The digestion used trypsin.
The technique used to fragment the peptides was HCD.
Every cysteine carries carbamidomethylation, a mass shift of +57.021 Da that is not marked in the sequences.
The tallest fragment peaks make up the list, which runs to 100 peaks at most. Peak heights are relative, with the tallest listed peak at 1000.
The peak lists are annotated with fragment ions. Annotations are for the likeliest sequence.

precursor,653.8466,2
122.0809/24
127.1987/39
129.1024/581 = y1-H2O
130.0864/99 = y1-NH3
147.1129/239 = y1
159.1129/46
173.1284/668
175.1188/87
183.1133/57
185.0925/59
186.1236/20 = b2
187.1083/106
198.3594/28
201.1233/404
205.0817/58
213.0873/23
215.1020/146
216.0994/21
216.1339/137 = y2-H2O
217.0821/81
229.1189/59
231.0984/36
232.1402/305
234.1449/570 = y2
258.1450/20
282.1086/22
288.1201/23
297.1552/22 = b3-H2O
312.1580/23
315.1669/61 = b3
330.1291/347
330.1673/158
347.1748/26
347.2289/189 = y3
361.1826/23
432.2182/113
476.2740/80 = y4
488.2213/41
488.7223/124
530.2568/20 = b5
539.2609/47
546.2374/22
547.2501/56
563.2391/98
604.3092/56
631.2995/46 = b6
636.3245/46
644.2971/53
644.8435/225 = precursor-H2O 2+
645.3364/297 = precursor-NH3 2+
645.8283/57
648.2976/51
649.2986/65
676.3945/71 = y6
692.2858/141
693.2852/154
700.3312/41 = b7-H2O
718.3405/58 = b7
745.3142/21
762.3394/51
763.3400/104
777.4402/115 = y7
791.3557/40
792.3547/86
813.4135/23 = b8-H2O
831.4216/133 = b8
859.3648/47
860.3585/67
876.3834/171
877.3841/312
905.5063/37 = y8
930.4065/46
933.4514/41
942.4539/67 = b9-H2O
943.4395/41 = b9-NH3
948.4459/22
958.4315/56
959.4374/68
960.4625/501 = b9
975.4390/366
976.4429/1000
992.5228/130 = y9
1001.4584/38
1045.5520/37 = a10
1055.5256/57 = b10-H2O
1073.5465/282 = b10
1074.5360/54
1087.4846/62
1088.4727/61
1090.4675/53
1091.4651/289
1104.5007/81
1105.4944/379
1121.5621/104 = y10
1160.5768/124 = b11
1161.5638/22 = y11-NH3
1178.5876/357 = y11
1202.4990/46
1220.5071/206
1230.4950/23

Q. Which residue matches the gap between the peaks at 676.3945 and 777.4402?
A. gap=101.0457; residue=threonine (T); residue mass=101.0477

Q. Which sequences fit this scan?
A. KGESQTSLEISK 0.99
Likely also present: TVEVNNTDAEGR (2+), giving y1 175.12, b2 201.12, y2 232.14, b3 330.17, y3 361.18, y4 432.22, y5 547.25, y6 648.30, y7 762.34, y8 876.38